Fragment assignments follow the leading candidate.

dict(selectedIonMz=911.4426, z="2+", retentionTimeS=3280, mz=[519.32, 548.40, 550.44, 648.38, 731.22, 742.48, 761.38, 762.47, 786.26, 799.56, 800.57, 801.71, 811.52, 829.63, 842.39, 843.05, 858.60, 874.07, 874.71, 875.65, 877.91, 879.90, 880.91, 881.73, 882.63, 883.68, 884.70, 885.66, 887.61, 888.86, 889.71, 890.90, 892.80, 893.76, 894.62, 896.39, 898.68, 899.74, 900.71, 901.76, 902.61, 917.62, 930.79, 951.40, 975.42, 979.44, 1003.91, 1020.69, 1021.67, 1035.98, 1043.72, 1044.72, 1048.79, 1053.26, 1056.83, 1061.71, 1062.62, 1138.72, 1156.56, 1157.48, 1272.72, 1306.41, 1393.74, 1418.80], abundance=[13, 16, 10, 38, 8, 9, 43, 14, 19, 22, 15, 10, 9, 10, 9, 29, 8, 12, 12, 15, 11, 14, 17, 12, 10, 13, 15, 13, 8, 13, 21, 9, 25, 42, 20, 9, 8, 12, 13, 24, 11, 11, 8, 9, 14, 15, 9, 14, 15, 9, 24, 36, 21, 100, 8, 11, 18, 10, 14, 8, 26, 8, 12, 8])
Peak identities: 519.32 = y5, 648.38 = y6 +E, 761.38 = y7 +I, 975.42 = y9 +TL, 1062.62 = y10 +S, 1306.41 = y12 +DE, 1393.74 = y13 +S, 1061.71 = b10, 1418.80 = b13 +IED, 742.48 = b7-H2O, 930.79 = b9-H2O, 762.47 = y7 isotope
Proposed peptide: LTLTSDESTLIEDGN[Deamidated]GR (0.95)
PTMs: deamidation on N15 | Chemical formula: C74H124N20O33 | Share of listed intensity explained: 19% | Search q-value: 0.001 | Source protein: Serine incorporator 1 (Serinc1, Q9QZI8) | Location: 344-360 | Observed mass: 1820.871 Da

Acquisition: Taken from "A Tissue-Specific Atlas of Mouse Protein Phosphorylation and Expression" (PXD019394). The sample was taken from Mus musculus. The proteins were cleaved with trypsin. Instrument used: LTQ Orbitrap. Fragmentation used: CID. Low-resolution MS/MS; allow 0.5 m/z on fragment masses.